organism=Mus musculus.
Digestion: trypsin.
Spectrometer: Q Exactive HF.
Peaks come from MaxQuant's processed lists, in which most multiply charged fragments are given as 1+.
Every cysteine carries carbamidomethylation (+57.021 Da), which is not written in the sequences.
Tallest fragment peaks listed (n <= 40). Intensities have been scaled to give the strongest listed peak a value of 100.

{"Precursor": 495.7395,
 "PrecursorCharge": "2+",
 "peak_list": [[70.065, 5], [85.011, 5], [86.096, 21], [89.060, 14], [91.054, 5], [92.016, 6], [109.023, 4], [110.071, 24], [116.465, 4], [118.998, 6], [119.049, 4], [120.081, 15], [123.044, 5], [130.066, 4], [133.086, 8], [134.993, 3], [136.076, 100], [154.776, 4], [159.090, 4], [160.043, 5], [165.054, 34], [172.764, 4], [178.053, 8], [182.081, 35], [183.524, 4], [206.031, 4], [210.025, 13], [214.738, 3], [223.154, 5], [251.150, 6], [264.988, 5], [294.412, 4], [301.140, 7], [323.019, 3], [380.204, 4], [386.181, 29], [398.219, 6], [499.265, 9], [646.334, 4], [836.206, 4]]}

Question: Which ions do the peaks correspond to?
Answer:
mz,ion
182.08,y1 +Y
386.18,b3 +TFH
499.27,b4 +I
646.33,b5 +F
223.15,int. HI-CO
251.15,int. HI
398.22,int. FHI
86.10,imm. L/I
110.07,imm. H
120.08,imm. F
136.08,imm. Y

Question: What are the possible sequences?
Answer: TFHIFYY
ID confidence: 90%

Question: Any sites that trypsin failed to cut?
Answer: No, none.

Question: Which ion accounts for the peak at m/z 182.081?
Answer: The signal at m/z 182.081 is annotated y1: the last residue (Y), charge 1+.

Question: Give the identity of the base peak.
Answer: At m/z 136.076 the ion is imm. Y, which denotes the immonium ion of tyrosine.